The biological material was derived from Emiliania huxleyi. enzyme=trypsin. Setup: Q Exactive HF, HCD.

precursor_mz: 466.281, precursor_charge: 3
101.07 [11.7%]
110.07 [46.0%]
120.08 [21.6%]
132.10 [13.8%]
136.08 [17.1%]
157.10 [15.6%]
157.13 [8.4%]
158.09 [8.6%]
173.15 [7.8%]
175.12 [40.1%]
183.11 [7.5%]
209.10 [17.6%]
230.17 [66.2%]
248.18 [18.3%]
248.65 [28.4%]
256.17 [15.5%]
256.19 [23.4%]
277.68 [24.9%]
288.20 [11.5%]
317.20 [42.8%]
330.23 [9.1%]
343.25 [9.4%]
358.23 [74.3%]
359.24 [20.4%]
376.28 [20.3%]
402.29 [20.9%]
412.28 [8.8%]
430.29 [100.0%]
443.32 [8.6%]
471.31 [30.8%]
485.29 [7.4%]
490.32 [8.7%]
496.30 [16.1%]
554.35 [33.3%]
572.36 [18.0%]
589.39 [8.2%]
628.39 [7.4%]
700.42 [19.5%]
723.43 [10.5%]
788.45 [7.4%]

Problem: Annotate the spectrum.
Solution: 175.12 y1, 288.20 y2, 359.24 y3, 496.30 y4, 248.65 y4^2, 723.43 y7, 317.20 b1, 430.29 b2, 788.45 b6, 158.09 y1-NH3, 412.28 b2-H2O, 402.29 a2, 209.10 int(HA), 110.07 Imm-H, 120.08 Imm-F, 230.17 tag ion

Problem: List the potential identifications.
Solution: {"[TMT6plex]-SLPFGGLHALR": "99%"}

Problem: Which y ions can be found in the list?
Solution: y1, y2, y3, y4 and y7.

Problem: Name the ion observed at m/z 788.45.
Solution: What appears at m/z 788.45 is b6, namely the first 6 residues (SLPFGG), charge 1+.

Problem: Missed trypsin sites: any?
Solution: No.